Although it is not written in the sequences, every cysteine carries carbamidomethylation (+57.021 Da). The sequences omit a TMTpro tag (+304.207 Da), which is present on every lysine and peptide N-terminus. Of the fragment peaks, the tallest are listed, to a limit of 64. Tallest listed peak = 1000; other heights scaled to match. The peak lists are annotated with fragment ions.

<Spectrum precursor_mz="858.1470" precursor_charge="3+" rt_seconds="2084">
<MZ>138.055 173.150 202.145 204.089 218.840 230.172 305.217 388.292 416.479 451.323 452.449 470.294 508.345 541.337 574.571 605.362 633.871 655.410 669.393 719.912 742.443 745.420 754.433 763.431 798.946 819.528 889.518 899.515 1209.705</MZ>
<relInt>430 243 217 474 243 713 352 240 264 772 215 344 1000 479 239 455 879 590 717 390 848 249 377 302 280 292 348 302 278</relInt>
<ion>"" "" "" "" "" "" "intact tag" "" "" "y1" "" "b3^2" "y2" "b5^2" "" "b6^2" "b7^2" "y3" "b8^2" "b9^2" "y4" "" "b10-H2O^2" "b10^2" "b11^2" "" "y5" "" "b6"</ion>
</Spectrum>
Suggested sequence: KSDAAQGATSASFSFGK (high)
Elemental formula: C95[13C]21H185N23[15N]6O35; Matched intensity: 67%; Bond coverage: 13 of 16; Protein: Nuclear pore complex protein Nup50 (Nup50, Q9JIH2); Organism: Mus musculus; Order taken from the database: K1-D3

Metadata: The sample was taken from Mus musculus. Conditions of this sample: material: medial prefrontal cortex. The digesting enzyme was trypsin. Recorded on Orbitrap Fusion Lumos.